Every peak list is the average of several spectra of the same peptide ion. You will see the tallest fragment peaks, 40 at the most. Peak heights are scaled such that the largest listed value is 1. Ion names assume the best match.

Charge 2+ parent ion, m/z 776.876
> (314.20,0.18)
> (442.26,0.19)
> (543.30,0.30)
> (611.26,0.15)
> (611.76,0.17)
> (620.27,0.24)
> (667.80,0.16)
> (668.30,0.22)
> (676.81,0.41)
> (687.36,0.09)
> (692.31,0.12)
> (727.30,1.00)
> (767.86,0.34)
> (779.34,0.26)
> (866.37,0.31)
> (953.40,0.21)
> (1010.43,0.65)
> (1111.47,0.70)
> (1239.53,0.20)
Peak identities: y6 692.31; y7 +S 779.34; y8 +S 866.37; y9 +S 953.40; y10 +G 1010.43; y11 +T 1111.47; y12 +Q 1239.53; y12(2+) 620.27; y13(2+) +L 676.81; b3 +SLL 314.20; b4 +Q 442.26; b5 +T 543.30; b7 +GS 687.36; y12-18(2+) 611.26; y12-17(2+) 611.76; y13-18(2+) 667.80; y13-17(2+) 668.30; parent-18(2+) 767.86
Putative peptide: SLLQTGSSSNNDTTK
Conf.: 99%
Chemical formula: C61H105N19O28 | Calculated mass: 1551.7376 Da | Cleavages seen: 8 of 14

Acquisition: Sample: Zea mays. The fragments were produced by CID.